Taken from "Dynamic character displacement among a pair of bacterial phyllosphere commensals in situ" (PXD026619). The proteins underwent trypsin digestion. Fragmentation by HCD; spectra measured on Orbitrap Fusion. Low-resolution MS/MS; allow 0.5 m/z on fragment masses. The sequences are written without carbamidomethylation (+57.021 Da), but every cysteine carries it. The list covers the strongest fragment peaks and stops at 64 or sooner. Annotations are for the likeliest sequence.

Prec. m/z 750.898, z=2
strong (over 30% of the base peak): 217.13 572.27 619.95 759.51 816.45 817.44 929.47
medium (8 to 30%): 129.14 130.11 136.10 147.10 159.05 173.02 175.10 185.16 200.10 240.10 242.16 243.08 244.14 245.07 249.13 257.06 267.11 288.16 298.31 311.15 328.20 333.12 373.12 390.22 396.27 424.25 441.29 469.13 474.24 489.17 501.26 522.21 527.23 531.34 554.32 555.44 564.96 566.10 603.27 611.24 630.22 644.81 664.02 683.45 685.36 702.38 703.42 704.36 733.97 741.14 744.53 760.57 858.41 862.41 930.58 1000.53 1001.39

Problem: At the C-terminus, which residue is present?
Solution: Arginine, i.e. R.

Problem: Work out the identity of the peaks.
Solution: y(1) at 175.10; a(2) at 217.13; b(2) at 245.07; y(2) at 288.16; b(3) at 373.12; y(4) at 474.24; b(4) at 501.26; b(5)-H2O at 554.32; y(11)^2 at 564.96; b(5) at 572.27; y(5) at 603.27; y(12)-H2O^2 at 619.95; b(6) at 685.36; y(6) at 702.38; y(6)+i at 703.42; y(7) at 759.51; y(7)+i at 760.57; y(8) at 816.45; y(8)+i at 817.44; y(9) at 929.47; y(9)+i at 930.58; y(10) at 1000.53; y(10)+i at 1001.39

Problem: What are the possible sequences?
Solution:
1. MLQQAIGGVEGEIR: 99%